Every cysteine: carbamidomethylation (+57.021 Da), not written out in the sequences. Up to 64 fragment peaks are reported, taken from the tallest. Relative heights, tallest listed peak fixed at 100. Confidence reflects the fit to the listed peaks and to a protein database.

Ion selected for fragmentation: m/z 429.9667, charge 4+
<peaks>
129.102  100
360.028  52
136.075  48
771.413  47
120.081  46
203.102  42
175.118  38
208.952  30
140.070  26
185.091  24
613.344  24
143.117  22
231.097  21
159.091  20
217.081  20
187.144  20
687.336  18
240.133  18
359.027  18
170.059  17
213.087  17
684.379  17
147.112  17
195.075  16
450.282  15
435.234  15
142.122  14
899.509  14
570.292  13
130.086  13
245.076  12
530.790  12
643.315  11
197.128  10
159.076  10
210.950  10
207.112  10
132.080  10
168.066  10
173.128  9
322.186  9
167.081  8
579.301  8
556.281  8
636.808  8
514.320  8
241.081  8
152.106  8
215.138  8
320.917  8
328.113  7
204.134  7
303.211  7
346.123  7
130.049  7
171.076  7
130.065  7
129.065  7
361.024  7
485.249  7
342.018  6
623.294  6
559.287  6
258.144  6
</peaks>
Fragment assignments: 147.112 (y1 +K); 303.211 (y2 +R); 450.282 (y3 +F); 613.344 (y4 +Y); 684.379 (y5 +A); 771.413 (y6 +S); 899.509 (y7 +K); 579.301 (y9++ +EE); 636.808 (y10++ +D); 687.336 (y11++ +T); 215.138 (b2 +LT); 129.102 (y1-H2O); 130.086 (y1-NH3); 570.292 (y9-H2O++); 197.128 (b2-H2O); 187.144 (a2); 328.113 (int. ETD-H2O); 346.123 (int. ETD); 120.081 (imm. F); 136.075 (imm. Y)
Ranked matches: {"LTETDEEKSAYFRK": "firm"}
Elemental formula: C75H117N19O27 | Theoretical neutral mass: 1715.8366 Da | Precursor mass error: +0.6 ppm | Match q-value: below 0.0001 | Source protein: Uncharacterized protein (PTTT1_LOCUS1692, A0A8J9S1I7) | Organism: Phaeodactylum tricornutum | Order not fixed by the main ion series: L1-T2

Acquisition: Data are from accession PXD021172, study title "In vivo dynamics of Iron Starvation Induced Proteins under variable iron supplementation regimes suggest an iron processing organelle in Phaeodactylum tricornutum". Sampled organism(s): Phaeodactylum tricornutum. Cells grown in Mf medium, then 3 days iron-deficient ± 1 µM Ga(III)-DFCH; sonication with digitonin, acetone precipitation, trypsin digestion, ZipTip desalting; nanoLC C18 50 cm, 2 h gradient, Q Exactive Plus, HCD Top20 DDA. The digestion used trypsin. Which instrument? Q Exactive Plus.